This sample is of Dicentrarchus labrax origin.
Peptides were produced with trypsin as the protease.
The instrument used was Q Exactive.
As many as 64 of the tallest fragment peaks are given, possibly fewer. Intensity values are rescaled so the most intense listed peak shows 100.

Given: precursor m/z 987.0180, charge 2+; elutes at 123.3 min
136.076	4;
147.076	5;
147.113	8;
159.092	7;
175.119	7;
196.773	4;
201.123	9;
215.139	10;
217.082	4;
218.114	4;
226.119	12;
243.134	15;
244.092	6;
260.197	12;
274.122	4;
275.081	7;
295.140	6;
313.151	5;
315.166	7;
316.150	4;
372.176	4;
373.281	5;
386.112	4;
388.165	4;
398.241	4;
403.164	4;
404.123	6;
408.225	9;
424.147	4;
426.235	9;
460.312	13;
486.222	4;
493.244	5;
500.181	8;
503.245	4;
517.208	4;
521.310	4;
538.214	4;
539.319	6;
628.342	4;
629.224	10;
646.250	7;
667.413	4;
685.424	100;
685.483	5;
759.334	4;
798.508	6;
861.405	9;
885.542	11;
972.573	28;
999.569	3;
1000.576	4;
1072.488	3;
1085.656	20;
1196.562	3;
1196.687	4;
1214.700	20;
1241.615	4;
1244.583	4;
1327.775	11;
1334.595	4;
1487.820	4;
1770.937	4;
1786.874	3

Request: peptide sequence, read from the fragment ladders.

The precursor is at m/z 987.0180, its charge is 2+, and its neutral mass is 1972.021 Da.

y series read C-terminus first; origin at water plus a proton (19.018):
y1 147.113: +128.095 = K
y2 260.197: +113.084 = L/I
y3 373.281: +113.084 = L/I
y4 460.312: +87.031 = S
y6 685.424: +225.112 = possibly P + Q
y7 798.508: +113.084 = L/I
y8 885.542: +87.034 = S
y9 972.573: +87.031 = S
y10 1085.656: +113.083 = L/I
y11 1214.700: +129.044 = E
y12 1327.775: +113.075 = L/I
y13 1487.820: +160.045 = C(+57.02)
MH+ exceeds the last y ion by 485.21, corresponding to an unresolved gap

Reading the b ions from the N-terminus, with a proton (1.007) as the start:
b2 243.134: +242.127 = possibly E + L/I, or K + N
b3 372.176: +129.042 = E
b4 486.222: +114.046 = N
b5 646.250: +160.028 = C(+57.02)
b6 759.334: +113.084 = L/I

Sequence with mass gaps: [242.127 Da]ENC(+57.02)LELSSL[225.112 Da]SLLK. I and L are not distinguished.

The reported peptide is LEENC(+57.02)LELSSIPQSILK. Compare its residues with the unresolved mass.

242.127 = LE (calculated 242.127)
225.112 = PQ (calculated 225.111)
Peptide mass: 1972.019 Da (calculated).

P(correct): 99%
Peaks accounted for: y1 = 147.11, internal-LS = 201.12, a2 = 215.14, internal-PQ = 226.12, b2 = 243.13, internal-EN = 244.09, y2 = 260.20, internal-C(+57.02)L = 274.12, internal-NC(+57.02) = 275.08, internal-PQS-H2O = 295.14, internal-PQS = 313.15, b3 = 372.18, y3 = 373.28, internal-ENC(+57.02)-H2O = 386.11, internal-NC(+57.02)L = 388.17, internal-C(+57.02)LE = 403.16, internal-ENC(+57.02) = 404.12, internal-SIPQ = 426.24, y4 = 460.31, b4 = 486.22, internal-ENC(+57.02)L = 517.21, internal-PQSIL = 539.32, b5-NH3 = 629.22, b5 = 646.25, y6-H2O = 667.41, y6 = 685.42, b6 = 759.33, y7 = 798.51, y8 = 885.54, y9 = 972.57, y10 = 1085.66, y11-H2O = 1196.69, y11 = 1214.70, y12 = 1327.78, y13 = 1487.82